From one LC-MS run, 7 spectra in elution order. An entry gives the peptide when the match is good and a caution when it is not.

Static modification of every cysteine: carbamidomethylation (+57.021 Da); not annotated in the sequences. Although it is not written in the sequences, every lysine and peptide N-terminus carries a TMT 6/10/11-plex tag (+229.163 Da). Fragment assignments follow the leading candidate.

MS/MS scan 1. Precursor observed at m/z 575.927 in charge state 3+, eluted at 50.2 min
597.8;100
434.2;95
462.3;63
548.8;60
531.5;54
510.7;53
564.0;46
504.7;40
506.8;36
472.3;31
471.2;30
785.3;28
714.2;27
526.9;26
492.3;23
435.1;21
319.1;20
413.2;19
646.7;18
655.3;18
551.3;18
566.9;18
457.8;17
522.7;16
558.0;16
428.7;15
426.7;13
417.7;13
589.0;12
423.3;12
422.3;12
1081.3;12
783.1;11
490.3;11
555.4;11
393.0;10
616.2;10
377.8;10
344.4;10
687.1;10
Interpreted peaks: 319.1: y3 +GSR, 434.2: y4 +D, 714.2: y6 +S(ph)I, 785.3: y7 +A, 393.0: y7(2+), 428.7: y8(2+) +A, 472.3: y9(2+) +S, 522.7: y10(2+) +T, 506.8: b8(2+), 646.7: b10(2+) +S(ph)I, 616.2: y6-H3PO4, 344.4: y7-H3PO4(2+), 423.3: y9-H3PO4(2+), 422.3: b7-H3PO4(2+), 462.3: b7-H2O(2+), 457.8: b8-H3PO4(2+), 597.8: b10-H3PO4(2+), 655.3: b11-H3PO4(2+), 471.2: b3-H3PO4 or b7(2+), 435.1: y4 iso1
Proposed sequence: TAS(ph)LTSAAS(ph)IDGSR
Match confidence: about even
Next best: T(ph)ASLTSAAS(ph)IDGSR (about even); TASLT(ph)SAAS(ph)IDGSR (less likely)
Positional isomers that this scan does not fully resolve.
From protein: Protein NDRG2 (Ndrg2, Q9QYG0) | Protein positions: 330-343

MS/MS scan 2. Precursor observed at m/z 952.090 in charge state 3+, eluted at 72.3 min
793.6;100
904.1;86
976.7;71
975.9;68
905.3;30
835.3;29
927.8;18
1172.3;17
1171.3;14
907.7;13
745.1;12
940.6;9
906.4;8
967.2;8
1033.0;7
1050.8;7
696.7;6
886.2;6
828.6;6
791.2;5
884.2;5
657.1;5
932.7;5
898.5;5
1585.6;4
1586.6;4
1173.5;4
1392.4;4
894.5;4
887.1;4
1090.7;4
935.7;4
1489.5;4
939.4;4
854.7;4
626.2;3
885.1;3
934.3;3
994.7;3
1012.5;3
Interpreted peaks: 939.4: y7, 745.1: y12(2+), 1585.6: y13 +P, 793.6: y13(2+), 927.8: y15(2+) +ST(ph), 975.9: y16(2+) +P, 791.2: b7, 904.1: b8 +L, 835.3: y14-H3PO4(2+), 886.2: b8-H2O, 1171.3: b11-H3PO4, 887.1: b8-H2O iso1, 1586.6: y13 iso1
Proposed sequence: SSGADGSLPST(ph)PPPPEEEEDDLYR
Match confidence: more likely than not
Next best: SSGADGSLPS(ph)TPPPPEEEEDDLYR (less likely)
Positional isomers that this scan does not fully resolve.
From protein: Induced myeloid leukemia cell differentiation protein Mcl-1 homolog (Mcl1, P97287) | Protein positions: 134-157

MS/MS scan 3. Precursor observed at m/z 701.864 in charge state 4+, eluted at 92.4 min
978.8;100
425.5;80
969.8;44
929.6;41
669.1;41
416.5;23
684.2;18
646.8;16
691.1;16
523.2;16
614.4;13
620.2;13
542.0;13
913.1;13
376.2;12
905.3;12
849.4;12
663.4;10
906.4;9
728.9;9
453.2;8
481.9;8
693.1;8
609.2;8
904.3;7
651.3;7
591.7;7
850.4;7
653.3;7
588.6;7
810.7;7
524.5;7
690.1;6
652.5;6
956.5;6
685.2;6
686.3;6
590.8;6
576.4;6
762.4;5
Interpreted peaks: 376.2: y1 +K, 523.2: y2 +F, 651.3: y3 +Q, 849.4: y5 +PT, 425.5: y5(2+), 481.9: y6(2+) +L, 905.3: y14(2+), 969.8: y15(2+) +E, 691.1: b11(2+), 978.8: b16(2+), 913.1: b15-H2O(2+), 929.6: b16-H3PO4(2+)
Proposed sequence: EASRPPEEPSAPS(ph)PTLPTQFK
Match confidence: more likely than not
Next best: EASRPPEEPSAPSPT(ph)LPTQFK (less likely); EASRPPEEPS(ph)APSPTLPTQFK (less likely)
Positional isomers that this scan does not fully resolve.
From protein: Negative elongation factor A (Nelfa, Q8BG30) | Protein positions: 351-371

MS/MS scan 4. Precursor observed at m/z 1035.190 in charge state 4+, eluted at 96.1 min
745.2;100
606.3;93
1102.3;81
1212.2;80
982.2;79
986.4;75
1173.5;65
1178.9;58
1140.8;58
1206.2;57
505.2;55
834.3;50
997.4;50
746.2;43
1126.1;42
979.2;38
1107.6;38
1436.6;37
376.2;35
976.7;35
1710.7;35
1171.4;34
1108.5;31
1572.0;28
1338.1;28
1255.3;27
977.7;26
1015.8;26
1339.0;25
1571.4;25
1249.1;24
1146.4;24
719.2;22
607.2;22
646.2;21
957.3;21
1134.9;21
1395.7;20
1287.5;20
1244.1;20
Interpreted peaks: 376.2: y1 +K, 505.2: y2 +E, 606.3: y3 +T, 719.2: y4 +L, 834.3: y5 +D, 997.4: y6 +Y, 1255.3: y8 +EE, 646.2: b4, 745.2: b5 +V, 957.3: b7 +PD, 1171.4: b9 +DV, 1102.3: b16(2+), 1571.4: b23(2+), 1287.5: y17-H2O(2+), 607.2: y3 iso1, 746.2: b5 iso1
Proposed sequence: SAEEVPDDVDMEGNKES(ph)DDS(ph)DEEYDLTEK
Match confidence: highly likely
Next best: none
Explained intensity: 42% | From protein: WD repeat-containing protein 75 (Wdr75, Q3U821) | Protein positions: 762-790 | Order not fixed by the main ion series: S1-E4, P6-D7, D8-V9, D10-E16, S17-D21

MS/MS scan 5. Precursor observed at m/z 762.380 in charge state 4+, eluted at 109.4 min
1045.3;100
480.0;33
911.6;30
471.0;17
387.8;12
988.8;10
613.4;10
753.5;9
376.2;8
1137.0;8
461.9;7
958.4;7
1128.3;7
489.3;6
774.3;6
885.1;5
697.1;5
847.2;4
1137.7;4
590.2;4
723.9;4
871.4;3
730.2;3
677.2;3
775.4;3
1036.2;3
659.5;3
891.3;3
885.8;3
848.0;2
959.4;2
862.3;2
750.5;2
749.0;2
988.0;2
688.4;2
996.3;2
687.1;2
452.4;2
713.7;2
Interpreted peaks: 376.2: y1 +K, 489.3: y2 +L, 590.2: y3 +T, 774.3: y5 +PS, 387.8: y5(2+), 958.4: y7 +PS, 480.0: y7(2+), 613.4: y10(2+) +PGL, 911.6: b15(2+), 988.8: b17(2+) +PG, 1045.3: b18(2+) +L, 1137.0: b20(2+) +PS, 862.3: b15-H3PO4(2+), 471.0: y2-H2O or y7-H2O(2+), 775.4: y5 iso1, 959.4: y7 iso1
Proposed sequence: S(ph)PGSGSQSSGWHEVEPGLPSPSTLK
Match confidence: less likely
Next best: SPGSGSQSS(ph)GWHEVEPGLPSPSTLK (less likely); SPGSGS(ph)QSSGWHEVEPGLPSPSTLK (less likely); SPGS(ph)GSQSSGWHEVEPGLPSPSTLK (less likely)
Positional isomers that this scan does not fully resolve.

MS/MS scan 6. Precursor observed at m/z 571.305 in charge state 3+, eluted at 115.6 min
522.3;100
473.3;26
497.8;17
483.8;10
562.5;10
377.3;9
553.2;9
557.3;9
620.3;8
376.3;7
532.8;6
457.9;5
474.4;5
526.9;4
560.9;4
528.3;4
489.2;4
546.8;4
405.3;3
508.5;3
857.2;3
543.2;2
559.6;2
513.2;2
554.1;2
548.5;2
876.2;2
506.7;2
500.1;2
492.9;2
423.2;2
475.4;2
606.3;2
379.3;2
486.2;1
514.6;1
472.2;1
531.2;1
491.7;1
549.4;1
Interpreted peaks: 376.3: y1 +K, 473.3: y2 +P, 546.8: b7(2+), 543.2: b3-H3PO4, 497.8: b7-H3PO4(2+), 474.4: y2 iso1
Proposed sequence: S(ph)PFSLNHFPK
Match confidence: more likely than not
Next best: SPFS(ph)LNHFPK (less likely)
Positional isomers that this scan does not fully resolve.
From protein: Glycogen [starch] synthase, liver (Gys2, Q8VCB3) | Protein positions: 684-693

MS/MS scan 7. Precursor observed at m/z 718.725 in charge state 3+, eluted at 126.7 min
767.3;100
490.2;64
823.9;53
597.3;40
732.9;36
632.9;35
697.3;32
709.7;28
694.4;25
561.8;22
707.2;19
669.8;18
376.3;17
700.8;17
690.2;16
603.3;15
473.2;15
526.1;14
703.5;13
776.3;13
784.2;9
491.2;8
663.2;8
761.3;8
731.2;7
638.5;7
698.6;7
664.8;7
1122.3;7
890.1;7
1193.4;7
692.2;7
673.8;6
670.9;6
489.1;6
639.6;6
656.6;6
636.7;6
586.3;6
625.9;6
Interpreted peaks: 376.3: y1 +K, 490.2: y2 +N, 603.3: y3 +L, 690.2: y4 +S, 761.3: y5 +A, 526.1: b7(2+), 1122.3: b8 +A, 561.8: b8(2+), 1193.4: b9 +A, 597.3: b9(2+), 632.9: b10(2+) +A, 697.3: b11(2+) +E, 732.9: b12(2+) +A, 776.3: b13(2+) +S, 890.1: b15(2+) +LN, 473.2: y2-NH3, 586.3: y3-NH3, 767.3: b13-H2O(2+), 784.2: b14-H3PO4(2+), 823.9: b14-H2O(2+), 491.2: y2 iso1
Proposed sequence: S(ph)TQLLQAAAAEASLNK
Match confidence: about even
Next best: ST(ph)QLLQAAAAEASLNK (about even)
Positional isomers that this scan does not fully resolve.
From protein: AP2-associated protein kinase 1 (Aak1, Q3UHJ0) | Protein positions: 650-665

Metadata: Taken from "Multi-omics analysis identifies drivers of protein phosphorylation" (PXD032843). The origin of the sample is Mus musculus. Experimental condition: strain: Collaborative Cross strains (mixed in multiplex); material: liver; treatment: fasted 6 hours; extract: Fe-NTA phosphopeptide enrichment; multiplexed samples: male and female mice of 58 Collaborative Cross strains plus pooled reference. Enzymatic digestion was performed using trypsin. Ion dissociation was performed by CID. The fragment scans are low resolution (about ±0.5 m/z).